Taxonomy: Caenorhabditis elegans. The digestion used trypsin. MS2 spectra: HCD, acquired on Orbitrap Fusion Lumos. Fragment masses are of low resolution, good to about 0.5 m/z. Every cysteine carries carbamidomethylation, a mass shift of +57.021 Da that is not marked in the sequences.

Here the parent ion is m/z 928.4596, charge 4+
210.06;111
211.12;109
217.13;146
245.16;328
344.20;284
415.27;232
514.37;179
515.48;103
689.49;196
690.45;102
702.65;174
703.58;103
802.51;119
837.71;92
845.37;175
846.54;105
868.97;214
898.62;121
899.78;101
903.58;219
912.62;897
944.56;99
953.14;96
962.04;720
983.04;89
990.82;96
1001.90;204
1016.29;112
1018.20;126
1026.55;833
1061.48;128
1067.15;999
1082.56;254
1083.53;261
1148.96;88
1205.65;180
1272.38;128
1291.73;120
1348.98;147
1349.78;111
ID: AVPFVPISGFNGDNMLEVSSN[Deamidated]MPWFKGWAVERK
Assignment confidence: 0.35
Lower-ranked matches: none close
Observed mass: 3709.809 Da
Peak labels: 845.37 is y7, 702.65 is y11++, 868.97 is y14++, 912.62 is y15++, 962.04 is y16++, 1026.55 is y17++, 1083.53 is y18++, 1205.65 is y20++, 1291.73 is y22++, 1348.98 is y23++, 415.27 is b4, 514.37 is b5, 944.56 is b18++, 953.14 is y16-H2O++, 1148.96 is y19++ or y30+++, 846.54 is y7 13C